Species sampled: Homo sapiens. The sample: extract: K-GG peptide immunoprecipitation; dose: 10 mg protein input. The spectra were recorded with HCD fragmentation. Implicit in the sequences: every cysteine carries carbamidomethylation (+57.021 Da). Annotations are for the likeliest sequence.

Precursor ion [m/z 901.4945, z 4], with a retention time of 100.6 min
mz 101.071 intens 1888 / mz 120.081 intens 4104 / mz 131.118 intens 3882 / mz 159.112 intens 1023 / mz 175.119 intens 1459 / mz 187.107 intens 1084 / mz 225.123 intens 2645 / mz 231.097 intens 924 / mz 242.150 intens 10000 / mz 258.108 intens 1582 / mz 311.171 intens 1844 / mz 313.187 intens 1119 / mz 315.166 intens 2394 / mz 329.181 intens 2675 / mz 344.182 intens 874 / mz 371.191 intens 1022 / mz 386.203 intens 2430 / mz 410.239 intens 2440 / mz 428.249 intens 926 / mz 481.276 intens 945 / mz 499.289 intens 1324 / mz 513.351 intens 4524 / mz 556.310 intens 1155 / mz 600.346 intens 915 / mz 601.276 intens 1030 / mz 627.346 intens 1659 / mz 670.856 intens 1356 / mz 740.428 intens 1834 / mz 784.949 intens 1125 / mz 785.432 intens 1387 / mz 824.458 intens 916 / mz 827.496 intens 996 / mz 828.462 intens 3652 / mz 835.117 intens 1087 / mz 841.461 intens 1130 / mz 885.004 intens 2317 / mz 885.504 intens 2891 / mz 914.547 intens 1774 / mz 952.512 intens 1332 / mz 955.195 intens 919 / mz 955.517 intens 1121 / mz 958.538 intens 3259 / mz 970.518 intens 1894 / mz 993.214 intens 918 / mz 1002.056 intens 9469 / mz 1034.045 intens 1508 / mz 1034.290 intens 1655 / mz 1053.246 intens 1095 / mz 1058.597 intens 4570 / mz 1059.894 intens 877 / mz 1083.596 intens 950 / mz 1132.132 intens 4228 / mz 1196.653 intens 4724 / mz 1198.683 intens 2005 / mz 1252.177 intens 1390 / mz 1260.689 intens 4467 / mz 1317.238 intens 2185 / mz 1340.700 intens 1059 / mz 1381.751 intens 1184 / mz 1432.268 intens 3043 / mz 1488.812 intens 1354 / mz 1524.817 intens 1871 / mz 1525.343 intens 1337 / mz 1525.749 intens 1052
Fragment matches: y14^2 (784.95); y15^2 +S (828.46); y16^2 +I (885.00); y17^2 +F (958.54); y18^2 +S (1002.06); y19^2 +I (1058.60); y20^2 +F (1132.13); y21^2 +E (1196.65); y22^2 +Q (1260.69); y23^2 +I (1317.24); y24^2 +E (1381.75); y25^2 +T (1432.27); y25^3 (955.20); y26^2 +L (1488.81); b2 +LQ (242.15); b3 +S (329.18); b4 +V (428.25); b5 +Q (556.31); b6 +A (627.35); b7 +L (740.43); b8 +T (841.46); b9 +E (970.52); b10 +I (1083.60); b12 +QE (1340.70); y22-NH3^2 (1252.18); b2-NH3 (225.12); b3-H2O (311.17); b4-H2O (410.24); b8-NH3 (824.46); b9-H2O (952.51); internal SV-CO (159.11); internal SV (187.11); internal TE (231.10); internal QE (258.11); internal QAL (313.19); internal QSV (315.17); internal LTE (344.18); internal EIQ (371.19); internal SVQA (386.20); Imm-Q (101.07); Imm-F (120.08); y16^2 M+1 (885.50)
Proposed sequence: LQSVQALTEIQEFISFISKQGN[Deamidated]LSSQVPLKRL
Conf.: 35%
Alternative assignments: LQSVQALTEIQEFISFISKQ[Deamidated]GNLSSQVPLKRL (30%); LQSVQALTEIQEFISFISKQGNLSSQ[Deamidated]VPLKRL (25%)
Same sequence; the site is what is uncertain.
Protein's organism: Homo sapiens; Neutral mass: 3601.949 Da